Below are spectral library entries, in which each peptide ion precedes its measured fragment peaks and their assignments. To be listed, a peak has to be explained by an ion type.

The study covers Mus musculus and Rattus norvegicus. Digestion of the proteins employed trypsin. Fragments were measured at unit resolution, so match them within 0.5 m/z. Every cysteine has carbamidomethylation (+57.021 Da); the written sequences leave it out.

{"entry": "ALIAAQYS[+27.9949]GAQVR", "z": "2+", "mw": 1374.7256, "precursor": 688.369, "peak_list": [[298.18,13,"b3"],[369.19,9,"b4"],[402.24,15,"y3"],[412.40,11,"a5"],[440.27,17,"b5"],[455.36,10,"y4-H2O"],[530.25,33,"y5"],[568.40,18,"b6"],[596.30,36,"y11^2"],[645.37,60,"y6"],[731.54,31,"b7"],[808.46,100,"y7"],[936.50,80,"y8"],[974.61,14,"b10"],[1007.57,59,"y9"],[1078.61,41,"y10"],[1102.70,9,"b11"],[1201.76,16,"b12"]]}
Confidence: 90%